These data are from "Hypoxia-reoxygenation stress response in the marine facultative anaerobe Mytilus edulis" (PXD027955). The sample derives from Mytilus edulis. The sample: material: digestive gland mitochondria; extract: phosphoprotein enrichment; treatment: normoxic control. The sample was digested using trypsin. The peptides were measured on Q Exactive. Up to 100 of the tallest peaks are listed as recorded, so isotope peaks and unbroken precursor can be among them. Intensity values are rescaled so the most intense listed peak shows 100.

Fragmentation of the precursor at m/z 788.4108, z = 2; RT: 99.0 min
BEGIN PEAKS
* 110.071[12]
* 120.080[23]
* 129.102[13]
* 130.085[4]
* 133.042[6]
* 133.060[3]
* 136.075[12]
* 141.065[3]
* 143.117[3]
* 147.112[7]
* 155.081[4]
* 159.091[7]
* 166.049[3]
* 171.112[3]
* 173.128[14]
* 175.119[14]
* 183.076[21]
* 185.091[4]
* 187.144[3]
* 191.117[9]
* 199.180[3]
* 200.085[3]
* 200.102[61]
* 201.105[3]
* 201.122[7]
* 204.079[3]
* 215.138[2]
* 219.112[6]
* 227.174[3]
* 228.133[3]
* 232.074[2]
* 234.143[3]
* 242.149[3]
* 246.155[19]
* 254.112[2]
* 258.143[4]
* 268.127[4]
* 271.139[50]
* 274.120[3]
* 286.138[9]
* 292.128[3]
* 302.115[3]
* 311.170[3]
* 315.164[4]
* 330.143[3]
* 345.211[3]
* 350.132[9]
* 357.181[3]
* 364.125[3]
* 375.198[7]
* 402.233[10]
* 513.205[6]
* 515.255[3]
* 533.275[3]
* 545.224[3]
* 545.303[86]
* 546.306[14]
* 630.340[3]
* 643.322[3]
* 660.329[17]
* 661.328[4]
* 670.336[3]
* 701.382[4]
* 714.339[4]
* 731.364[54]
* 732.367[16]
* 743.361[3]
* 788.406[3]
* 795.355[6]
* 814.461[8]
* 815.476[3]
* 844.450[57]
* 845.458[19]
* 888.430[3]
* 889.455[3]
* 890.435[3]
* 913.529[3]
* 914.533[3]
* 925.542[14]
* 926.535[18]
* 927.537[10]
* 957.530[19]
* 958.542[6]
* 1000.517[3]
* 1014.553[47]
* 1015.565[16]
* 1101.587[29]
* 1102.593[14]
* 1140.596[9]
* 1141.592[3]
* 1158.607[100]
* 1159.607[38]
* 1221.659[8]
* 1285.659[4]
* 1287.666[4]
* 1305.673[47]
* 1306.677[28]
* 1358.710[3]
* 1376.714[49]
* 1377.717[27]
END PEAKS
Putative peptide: AQAFGSGLIADGLEAR, probability 99%
PTMs: none; Elemental formula: C68H110N20O23; Theoretical neutral mass: 1574.8053 Da; Intensity explained: 77%; Protein's organism: Mytilus edulis
Peak annotations:
m/z 175.119: y(1)
m/z 246.155: y(2)
m/z 375.198: y(3)
m/z 545.303: y(5)
m/z 660.329: y(6)
m/z 731.364: y(7)
m/z 844.450: y(8)
m/z 957.530: y(9)
m/z 1014.553: y(10)
m/z 1101.587: y(11)
m/z 1158.607: y(12)
m/z 1305.673: y(13)
m/z 1376.714: y(14)
m/z 200.102: b(2)
m/z 271.139: b(3)
m/z 714.339: y(7)-NH3
m/z 1140.596: y(12)-H2O
m/z 1287.666: y(13)-H2O
m/z 1358.710: y(14)-H2O
m/z 183.076: b(2)-NH3
m/z 254.112: b(3)-NH3
m/z 788.406: precursor(2+)
m/z 143.117: internal GL-CO
m/z 171.112: internal GL
m/z 191.117: internal AF-CO
m/z 199.180: internal LI-CO
m/z 219.112: internal AF
m/z 227.174: internal LI
m/z 258.143: internal SGL
m/z 274.120: internal FGS-H2O
m/z 286.138: internal DGL
m/z 292.128: internal FGS
m/z 315.164: internal GSGL
m/z 120.080: Imm-F
m/z 201.105: b(2) iso1
m/z 546.306: y(5) iso1
m/z 661.328: y(6) iso1
m/z 732.367: y(7) iso1
m/z 845.458: y(8) iso1
m/z 958.542: y(9) iso1
m/z 1015.565: y(10) iso1
m/z 1102.593: y(11) iso1
m/z 1141.592: y(12)-H2O iso1
m/z 1159.607: y(12) iso1
m/z 1306.677: y(13) iso1
m/z 1377.717: y(14) iso1
Another precursor seems to contribute: TTTLNMVIAEVGPTK (2+, m/z 787.93): y(1) 147.112, y(3) 345.211, y(4) 402.233, y(6) 630.340, y(7) 701.382, y(8) 814.461, y(9) 913.529